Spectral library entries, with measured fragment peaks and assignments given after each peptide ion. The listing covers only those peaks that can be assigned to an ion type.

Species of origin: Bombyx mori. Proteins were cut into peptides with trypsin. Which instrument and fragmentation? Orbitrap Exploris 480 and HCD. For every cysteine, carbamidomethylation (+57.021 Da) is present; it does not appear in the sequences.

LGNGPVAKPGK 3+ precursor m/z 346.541
129.102; 1000 y1-H2O
130.086; 414 y1-NH3
143.118; 55 a2
147.113; 780 y1
171.113; 95 b2
186.123; 49 y2-H2O
204.134; 125 y2
268.167; 42 int PVA
283.178; 45 y3-H2O
301.188; 527 y3
342.178; 53 b4
348.724; 198 y7^2+
377.236; 162 y8^2+
429.282; 95 y4
454.255; 49 y10-NH3^2+
500.320; 294 y5
599.386; 185 y6
696.445; 92 y7
753.462; 52 y8
Probability correct: 0.99

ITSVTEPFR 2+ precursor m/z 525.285
112.087; 25 imm(R-NH3)
120.081; 119 imm(F)
158.093; 51 y1-NH3
159.113; 162 int SV-CO
161.092; 36 int TS-CO
171.077; 49 int TS-H2O
173.129; 236 int VT-CO
175.119; 254 y1
183.114; 42 int VT-H2O
187.108; 57 int SV
187.144; 552 a2
189.088; 51 int TS
197.129; 198 b2-H2O
201.124; 99 int VT
215.139; 265 b2
245.128; 25 int PF
270.146; 64 int TSV-H2O
284.161; 155 b3-H2O
288.156; 23 int TSV
305.161; 25 y2-NH3
402.215; 202 y3-NH3
409.213; 50 y7-H2O^2+
419.241; 365 y3
530.273; 22 y4-H2O
548.284; 103 y4
649.332; 565 y5
748.400; 210 y6
817.419; 38 y7-H2O
835.431; 1000 y7
918.462; 37 y8-H2O
936.478; 466 y8
Probability correct: 0.99

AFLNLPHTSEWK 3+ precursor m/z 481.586
159.092; 225 imm(W)
191.118; 1000 a2
201.106; 76 b2-H2O
219.113; 237 b2
316.164; 35 y2-NH3
333.193; 251 y2
336.168; 30 int PHT
341.218; 52 int LNL
375.205; 58 int FLN
385.185; 36 y6-H2O^2+
394.192; 142 y6^2+
433.711; 59 y7-H2O^2+
442.718; 226 y7^2+
499.262; 34 y8^2+
552.240; 150 int PHTSE
632.309; 37 y5-H2O
650.312; 184 y5
738.323; 65 int PHTSEW
769.367; 53 y6-H2O
787.378; 160 y6
866.421; 98 y7-H2O
884.428; 620 y7
997.507; 64 y8
1111.557; 42 y9
Probability correct: 0.99

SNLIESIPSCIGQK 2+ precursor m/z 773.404
173.129; 65 int SI-CO
174.087; 34 a2
183.113; 14 int SI-H2O
185.056; 47 b2-NH3
186.087; 13 int GQ
199.181; 50 int LI-CO
200.140; 13 int NL-CO
201.124; 61 int SI
202.082; 777 b2
215.139; 18 int IE-CO
227.176; 34 int LI
228.134; 16 int NL
243.134; 28 int IE
258.145; 16 y2-NH3
275.170; 20 y2
287.171; 65 a3
297.156; 25 b3-H2O
298.138; 20 b3-NH3
315.167; 563 b3
327.113; 29 int PSC-H2O
332.193; 121 y3
345.123; 69 int PSC
356.217; 16 int LIE
400.254; 26 a4
410.241; 12 b4-H2O
411.226; 17 b4-NH3
428.251; 87 b4
445.278; 68 y4
458.207; 57 int IPSC
459.205; 21 int CIGQ
539.285; 12 b5-H2O
540.270; 15 b5-NH3
557.291; 23 b5
605.307; 59 y5
626.319; 42 b6-H2O
627.305; 21 b6-NH3
643.289; 71 int PSCIGQ
692.341; 46 y6
771.379; 42 y7-H2O
789.393; 1000 y7
902.477; 109 y8
989.508; 184 y9
1118.552; 286 y10
1231.636; 107 y11
Probability correct: 0.99